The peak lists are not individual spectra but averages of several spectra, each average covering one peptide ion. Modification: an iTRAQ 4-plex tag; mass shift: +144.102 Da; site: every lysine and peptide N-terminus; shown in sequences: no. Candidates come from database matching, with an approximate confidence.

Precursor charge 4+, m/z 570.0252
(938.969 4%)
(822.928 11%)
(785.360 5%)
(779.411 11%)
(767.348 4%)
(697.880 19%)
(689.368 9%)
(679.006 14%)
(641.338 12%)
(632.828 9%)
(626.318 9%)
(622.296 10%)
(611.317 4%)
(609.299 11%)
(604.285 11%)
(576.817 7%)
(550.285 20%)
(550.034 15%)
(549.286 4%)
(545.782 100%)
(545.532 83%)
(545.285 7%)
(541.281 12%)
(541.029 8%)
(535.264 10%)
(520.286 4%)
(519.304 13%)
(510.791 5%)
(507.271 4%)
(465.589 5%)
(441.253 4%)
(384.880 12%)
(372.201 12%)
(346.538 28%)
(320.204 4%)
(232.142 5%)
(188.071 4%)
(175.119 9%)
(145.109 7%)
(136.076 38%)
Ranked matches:
  SAS[Phospho]YSYLEDRKPYSSR (confidence 75%)
  S[Phospho]ASYSYLEDRKPYSSR (confidence 15%)
  SASYS[Phospho]YLEDRKPYSSR (confidence 5%)
These differ only in where the modification sits.
From protein: Protein phosphatase 1 regulatory subunit 12A (Ppp1r12a, Q9DBR7)
Protein's organism: Mus musculus
Assignments for the first candidate: 136.076 is Y immonium, 145.109 is tag ion, 175.119 is y1, 232.142 is b1, 346.538 is y7^3, 372.201 is b3-98, 384.880 is y8^3, 441.253 is y6^2, 465.589 is y10^3, 510.791 is y7-17^2, 519.304 is y7^2, 535.264 is b4-98, 545.532 is precursor-98^4, 545.782 is precursor-98^4+i, 576.817 is y8^2, 609.299 is y5, 622.296 is b5-98, 632.828 is y9-17^2, 641.338 is y9^2, 689.368 is y10-17^2, 697.880 is y10^2, 779.411 is y11^2, 785.360 is b6-98, 822.928 is y12^2, 938.969 is y14-98^2

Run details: The sample is from Mus musculus. The method of fragmentation was HCD.